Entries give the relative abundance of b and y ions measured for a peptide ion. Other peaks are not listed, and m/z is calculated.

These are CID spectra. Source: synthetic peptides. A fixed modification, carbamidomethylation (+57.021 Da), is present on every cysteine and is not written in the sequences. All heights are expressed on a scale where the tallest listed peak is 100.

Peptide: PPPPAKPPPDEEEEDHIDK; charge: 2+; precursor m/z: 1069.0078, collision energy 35
375.224 3 y3
440.258 1 b9 2+
460.255 5 b5
497.771 1 b10 2+
512.283 66 y4
562.293 1 b11 2+
588.350 51 b6
627.310 10 y5
629.757 2 y10 2+
685.403 3 b7
691.335 2 b13 2+
756.352 10 y6
775.336 6 y13 2+
782.456 1 b8
839.384 4 y14 2+
874.902 5 y15 2+
879.509 2 b9
881.900 12 b16 2+
885.395 8 y7
923.429 6 y16 2+
994.536 64 b10
995.955 100 b18 2+
1014.437 8 y8
1123.578 4 b11
1143.480 40 y9
1252.621 7 b12
1258.507 3 y10
1355.560 7 y11
1381.663 6 b13
1452.613 8 y12
1510.706 6 b14
1549.665 75 y13
1625.733 24 b15
1677.760 2 y14
1748.797 1 y15
1845.850 1 y16
1942.903 3 y17

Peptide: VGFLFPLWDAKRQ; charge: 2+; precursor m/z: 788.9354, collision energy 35
303.178 2 y2
304.166 5 b3
402.212 1 y6 2+
417.250 4 b4
431.272 1 y3
458.754 1 y7 2+
502.310 8 y4
507.280 9 y8 2+
564.318 8 b5
580.814 13 y9 2+
617.337 7 y5
637.356 6 y10 2+
637.850 6 b11 2+
661.371 1 b6
710.890 7 y11 2+
715.901 10 b12 2+
739.401 5 y12 2+
774.455 2 b7
803.416 8 y6
916.500 4 y7
960.534 2 b8
1013.553 100 y8
1075.561 2 b9
1146.598 1 b10
1160.621 19 y9
1273.705 2 y10
1274.693 2 b11
1420.774 1 y11
1430.794 1 b12
1477.795 1 y12

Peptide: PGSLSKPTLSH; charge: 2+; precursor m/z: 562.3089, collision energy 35
242.114 24 b3
243.109 23 y2
341.698 1 y6 2+
355.198 17 b4
356.193 6 y3
385.214 2 y7 2+
441.258 5 b9 2+
441.756 5 y8 2+
442.230 18 b5
457.241 5 y4
484.774 11 b10 2+
485.272 51 y9 2+
513.783 50 y10 2+
554.293 100 y5
570.325 23 b6
667.377 3 b7
682.388 28 y6
768.425 4 b8
769.420 66 y7
881.509 38 b9
882.504 24 y8
968.541 78 b10
969.536 41 y9
1026.558 7 y10

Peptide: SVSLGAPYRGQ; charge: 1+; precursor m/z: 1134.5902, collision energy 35
360.199 4 y3
387.224 1 b4
444.245 1 b5
515.282 3 b6
523.262 3 y4
612.335 1 b7
620.315 21 y5
691.352 13 y6
748.374 18 y7
775.398 3 b8
861.458 17 y8
931.500 100 b9
948.490 14 y9
988.521 64 b10
1047.558 5 y10

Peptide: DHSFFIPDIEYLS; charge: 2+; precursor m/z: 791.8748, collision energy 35
253.093 1 b2
340.125 1 b3
374.177 1 b6 2+
382.197 2 y3
480.217 1 b8 2+
487.194 2 b4
511.240 4 y4
536.759 1 b9 2+
601.280 6 b10 2+
624.324 2 y5
634.262 9 b5
682.812 100 b11 2+
734.361 2 y12 2+
747.346 92 b6
836.404 77 y7
844.399 2 b7
949.488 6 y8
959.426 4 b8
1072.510 13 b9
1096.556 2 y9
1201.552 16 b10
1243.625 1 y10
1330.656 1 y11
1364.616 18 b11
1467.715 1 y12
1477.700 1 b12